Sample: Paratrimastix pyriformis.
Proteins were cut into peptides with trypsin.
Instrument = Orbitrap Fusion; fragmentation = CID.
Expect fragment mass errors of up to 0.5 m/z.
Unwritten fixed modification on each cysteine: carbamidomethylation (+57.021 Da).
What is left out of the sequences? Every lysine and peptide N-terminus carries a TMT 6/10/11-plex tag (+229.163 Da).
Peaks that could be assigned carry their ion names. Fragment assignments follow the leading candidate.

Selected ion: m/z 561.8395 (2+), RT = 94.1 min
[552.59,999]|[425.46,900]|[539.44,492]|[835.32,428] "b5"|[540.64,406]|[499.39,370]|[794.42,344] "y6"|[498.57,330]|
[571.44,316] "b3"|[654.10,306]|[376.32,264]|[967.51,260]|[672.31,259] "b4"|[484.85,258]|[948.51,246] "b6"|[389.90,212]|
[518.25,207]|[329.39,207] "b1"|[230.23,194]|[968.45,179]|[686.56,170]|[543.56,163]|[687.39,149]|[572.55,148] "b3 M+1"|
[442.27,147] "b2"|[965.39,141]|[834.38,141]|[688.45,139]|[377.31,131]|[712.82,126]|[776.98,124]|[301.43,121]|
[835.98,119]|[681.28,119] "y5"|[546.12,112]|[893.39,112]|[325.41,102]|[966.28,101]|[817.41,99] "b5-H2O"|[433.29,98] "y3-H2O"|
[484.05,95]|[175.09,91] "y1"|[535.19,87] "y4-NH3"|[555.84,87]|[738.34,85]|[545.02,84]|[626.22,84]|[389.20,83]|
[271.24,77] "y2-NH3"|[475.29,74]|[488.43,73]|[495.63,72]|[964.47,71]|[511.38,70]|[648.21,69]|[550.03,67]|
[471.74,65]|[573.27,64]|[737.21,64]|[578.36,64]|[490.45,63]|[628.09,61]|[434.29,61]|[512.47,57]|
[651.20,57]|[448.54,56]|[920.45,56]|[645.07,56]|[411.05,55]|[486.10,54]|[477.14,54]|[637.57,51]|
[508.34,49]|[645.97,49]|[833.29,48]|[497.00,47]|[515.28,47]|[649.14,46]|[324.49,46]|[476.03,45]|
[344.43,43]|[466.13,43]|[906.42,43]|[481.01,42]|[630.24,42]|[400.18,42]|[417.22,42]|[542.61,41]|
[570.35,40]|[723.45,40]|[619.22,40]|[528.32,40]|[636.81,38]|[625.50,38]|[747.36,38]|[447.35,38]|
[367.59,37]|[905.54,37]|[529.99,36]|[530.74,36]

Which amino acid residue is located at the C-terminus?
R = arginine.

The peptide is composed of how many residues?
Residue count: 7.

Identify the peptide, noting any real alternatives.
  VLETYLR (prob. 99%)

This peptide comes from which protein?
Cytoplasmic dynein 2 heavy chain 1 (PAPYR_7166, A0ABQ8UF30), residues 934 to 940.

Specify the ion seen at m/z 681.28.
m/z 681.28 = y5; the last 5 residues (ETYLR), charge 1+.